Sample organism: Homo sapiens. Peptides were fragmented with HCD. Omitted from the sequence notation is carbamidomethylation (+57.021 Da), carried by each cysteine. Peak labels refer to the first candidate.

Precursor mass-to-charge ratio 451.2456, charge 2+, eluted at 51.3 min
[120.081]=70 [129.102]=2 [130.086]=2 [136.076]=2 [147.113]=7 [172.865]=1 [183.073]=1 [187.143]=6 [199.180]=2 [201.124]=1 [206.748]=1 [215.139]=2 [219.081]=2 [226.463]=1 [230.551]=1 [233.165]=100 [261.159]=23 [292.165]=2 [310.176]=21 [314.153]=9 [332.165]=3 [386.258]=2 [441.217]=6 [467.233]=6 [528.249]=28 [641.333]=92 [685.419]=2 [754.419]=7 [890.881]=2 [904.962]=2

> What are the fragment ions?
147.113 -> y1 +K | 310.176 -> y2 +Y | 441.217 -> y3 +M | 528.249 -> y4 +S | 641.333 -> y5 +I | 754.419 -> y6 +I | 261.159 -> b2 +FI | 129.102 -> y1-H2O | 130.086 -> y1-NH3 | 292.165 -> y2-H2O | 233.165 -> a2 | 201.124 -> internal-IS | 219.081 -> internal-SM | 314.153 -> internal-ISM-H2O | 332.165 -> internal-ISM | 120.081 -> F immonium | 136.076 -> Y immonium

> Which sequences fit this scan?
FIISMYK, high, 99%

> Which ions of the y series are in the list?
y1, y2, y3, y4, y5 and y6.

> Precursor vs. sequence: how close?
Expected m/z 451.2462; deviation -1.4 ppm.

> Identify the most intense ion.
Assignment for m/z 233.165: a2, i.e. the first 2 residues (FI), charge 1+, minus CO.

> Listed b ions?
b2.